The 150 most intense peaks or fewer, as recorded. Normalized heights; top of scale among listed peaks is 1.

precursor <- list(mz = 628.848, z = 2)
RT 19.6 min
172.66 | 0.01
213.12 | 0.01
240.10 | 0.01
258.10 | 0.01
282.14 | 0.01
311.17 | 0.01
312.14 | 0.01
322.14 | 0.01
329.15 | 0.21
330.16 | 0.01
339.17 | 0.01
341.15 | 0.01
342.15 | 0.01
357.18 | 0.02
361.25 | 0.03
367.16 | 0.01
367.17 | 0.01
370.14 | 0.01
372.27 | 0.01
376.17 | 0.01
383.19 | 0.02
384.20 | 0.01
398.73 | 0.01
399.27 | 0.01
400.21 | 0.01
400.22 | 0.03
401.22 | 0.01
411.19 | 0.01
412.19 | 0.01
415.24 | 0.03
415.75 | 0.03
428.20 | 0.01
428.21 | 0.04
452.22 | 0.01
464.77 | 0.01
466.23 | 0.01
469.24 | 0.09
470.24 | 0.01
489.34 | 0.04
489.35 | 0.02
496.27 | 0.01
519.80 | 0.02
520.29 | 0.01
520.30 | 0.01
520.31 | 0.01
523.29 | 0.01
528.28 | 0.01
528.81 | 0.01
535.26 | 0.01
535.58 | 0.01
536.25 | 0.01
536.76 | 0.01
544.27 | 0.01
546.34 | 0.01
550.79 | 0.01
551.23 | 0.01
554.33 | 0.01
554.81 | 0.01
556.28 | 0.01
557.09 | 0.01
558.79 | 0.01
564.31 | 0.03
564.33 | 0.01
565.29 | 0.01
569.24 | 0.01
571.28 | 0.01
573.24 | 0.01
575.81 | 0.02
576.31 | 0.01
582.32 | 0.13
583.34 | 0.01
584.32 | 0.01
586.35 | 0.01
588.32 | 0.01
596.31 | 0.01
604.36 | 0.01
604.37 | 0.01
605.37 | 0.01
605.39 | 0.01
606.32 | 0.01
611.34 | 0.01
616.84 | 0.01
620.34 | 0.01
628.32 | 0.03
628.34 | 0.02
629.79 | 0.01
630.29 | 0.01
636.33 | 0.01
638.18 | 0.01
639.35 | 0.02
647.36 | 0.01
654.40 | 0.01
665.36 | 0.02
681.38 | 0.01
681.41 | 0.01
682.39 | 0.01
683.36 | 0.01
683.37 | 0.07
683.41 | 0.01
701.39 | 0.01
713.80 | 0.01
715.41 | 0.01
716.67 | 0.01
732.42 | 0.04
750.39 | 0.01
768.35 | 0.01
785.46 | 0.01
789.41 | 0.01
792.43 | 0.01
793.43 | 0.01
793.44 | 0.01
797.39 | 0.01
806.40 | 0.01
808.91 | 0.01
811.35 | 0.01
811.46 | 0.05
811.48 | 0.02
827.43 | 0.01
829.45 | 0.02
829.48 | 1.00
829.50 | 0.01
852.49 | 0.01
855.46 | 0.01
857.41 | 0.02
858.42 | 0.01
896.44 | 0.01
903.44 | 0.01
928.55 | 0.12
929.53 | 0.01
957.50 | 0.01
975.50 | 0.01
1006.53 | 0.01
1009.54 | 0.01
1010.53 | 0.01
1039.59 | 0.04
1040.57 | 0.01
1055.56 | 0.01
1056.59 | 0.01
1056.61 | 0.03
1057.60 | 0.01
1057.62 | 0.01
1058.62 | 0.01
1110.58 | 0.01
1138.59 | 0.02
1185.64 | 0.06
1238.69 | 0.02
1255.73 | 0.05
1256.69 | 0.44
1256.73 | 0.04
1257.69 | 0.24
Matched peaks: 361.25 y(3) +ITK; 489.34 y(4) +K; 604.37 y(5) +D; 732.42 y(6) +Q; 829.48 y(7) +P; 415.24 y(7)^2; 928.55 y(8) +V; 464.77 y(8)^2; 1056.61 y(9) +Q; 528.81 y(9)^2; 1185.64 y(10) +E; 329.15 b(3) +AEQ; 428.21 b(4) +V; 768.35 b(7) +PQD; 896.44 b(8) +K; 1009.54 b(9) +I; 1110.58 b(10) +T; 586.35 y(5)-H2O; 715.41 y(6)-NH3; 811.46 y(7)-H2O; 1039.59 y(9)-NH3; 519.80 y(9)-H2O^2; 520.29 y(9)-NH3^2; 584.32 y(10)-H2O^2; 411.19 b(4)-NH3; 496.27 b(9)-H2O^2; 400.22 a(4); 620.34 precursor-NH3^2; 1256.69 precursor; 339.17 internal EQV-H2O; 357.18 internal EQV; 469.24 internal PQDK; 582.32 internal PQDKI; 683.37 internal PQDKIT; 401.22 a(4) isotope; 520.30 y(9)-H2O^2 isotope; 1057.62 y(9) isotope; 1257.69 precursor isotope
Best candidate: AEQVPQDKITK
P(correct): 99%
Modified residues: none; Cleavages seen: 10 of 10; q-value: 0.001; Protein: Trigger factor (D1631_06480, A0A3M7LB21); Location: 150-160; Neutral mass: 1255.681 Da; Cleavage: one end was not made by the enzyme; Order not fixed by the main ion series: none

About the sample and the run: Sampled organism(s): Chryseobacterium nematophagum. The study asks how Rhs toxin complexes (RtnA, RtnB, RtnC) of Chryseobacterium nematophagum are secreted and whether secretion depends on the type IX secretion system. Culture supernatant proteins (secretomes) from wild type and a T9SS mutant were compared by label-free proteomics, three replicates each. The sample was digested using trypsin. Run on timsTOF HT.